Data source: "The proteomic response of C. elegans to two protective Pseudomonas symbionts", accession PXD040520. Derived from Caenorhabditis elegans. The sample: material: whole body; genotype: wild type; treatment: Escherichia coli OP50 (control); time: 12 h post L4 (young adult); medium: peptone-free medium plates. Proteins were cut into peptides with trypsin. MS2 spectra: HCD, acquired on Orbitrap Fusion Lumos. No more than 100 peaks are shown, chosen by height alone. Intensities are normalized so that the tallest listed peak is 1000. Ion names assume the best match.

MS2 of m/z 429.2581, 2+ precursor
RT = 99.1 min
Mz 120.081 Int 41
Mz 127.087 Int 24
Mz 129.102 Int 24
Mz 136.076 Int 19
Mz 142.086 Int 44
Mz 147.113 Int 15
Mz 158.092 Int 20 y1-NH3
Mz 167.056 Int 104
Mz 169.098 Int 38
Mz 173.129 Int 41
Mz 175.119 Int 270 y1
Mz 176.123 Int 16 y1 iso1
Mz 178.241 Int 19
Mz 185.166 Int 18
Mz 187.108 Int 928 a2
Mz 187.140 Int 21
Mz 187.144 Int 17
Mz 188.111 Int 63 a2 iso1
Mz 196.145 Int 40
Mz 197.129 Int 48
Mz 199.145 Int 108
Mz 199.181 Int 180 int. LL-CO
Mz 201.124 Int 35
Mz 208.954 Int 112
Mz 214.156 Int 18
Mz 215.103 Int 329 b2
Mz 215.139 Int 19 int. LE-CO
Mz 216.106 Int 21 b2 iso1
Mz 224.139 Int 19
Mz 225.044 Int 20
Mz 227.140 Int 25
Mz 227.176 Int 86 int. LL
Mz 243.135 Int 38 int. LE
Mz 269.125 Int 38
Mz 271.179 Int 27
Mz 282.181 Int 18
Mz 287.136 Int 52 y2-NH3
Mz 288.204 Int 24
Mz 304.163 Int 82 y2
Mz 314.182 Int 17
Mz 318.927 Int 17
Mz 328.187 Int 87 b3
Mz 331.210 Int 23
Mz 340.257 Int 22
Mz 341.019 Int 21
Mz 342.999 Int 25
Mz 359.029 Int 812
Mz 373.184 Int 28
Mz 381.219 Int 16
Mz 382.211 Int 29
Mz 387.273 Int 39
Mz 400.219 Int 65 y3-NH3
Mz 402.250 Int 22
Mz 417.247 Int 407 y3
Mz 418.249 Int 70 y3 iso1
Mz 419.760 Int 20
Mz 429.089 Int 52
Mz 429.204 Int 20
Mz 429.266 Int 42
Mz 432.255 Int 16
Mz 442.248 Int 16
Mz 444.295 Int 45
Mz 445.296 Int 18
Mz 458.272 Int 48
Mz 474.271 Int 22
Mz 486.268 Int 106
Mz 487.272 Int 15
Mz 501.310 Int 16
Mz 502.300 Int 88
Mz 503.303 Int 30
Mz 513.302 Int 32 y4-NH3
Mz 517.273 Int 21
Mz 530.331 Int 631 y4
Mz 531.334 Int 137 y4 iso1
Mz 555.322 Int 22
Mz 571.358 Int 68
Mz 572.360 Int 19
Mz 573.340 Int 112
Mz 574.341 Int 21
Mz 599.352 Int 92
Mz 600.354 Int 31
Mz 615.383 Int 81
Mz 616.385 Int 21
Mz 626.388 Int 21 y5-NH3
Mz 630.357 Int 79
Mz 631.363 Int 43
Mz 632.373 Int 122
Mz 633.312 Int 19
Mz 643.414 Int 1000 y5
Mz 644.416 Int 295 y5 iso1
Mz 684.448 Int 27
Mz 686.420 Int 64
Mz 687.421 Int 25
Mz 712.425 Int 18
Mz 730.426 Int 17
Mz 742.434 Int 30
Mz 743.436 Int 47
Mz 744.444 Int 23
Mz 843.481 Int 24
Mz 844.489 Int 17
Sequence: DVLLLER
Reliability: 99%
Alternatives: none
Mods: none | Elemental formula: C38H68N10O12 | Calculated monoisotopic mass: 856.5018 Da | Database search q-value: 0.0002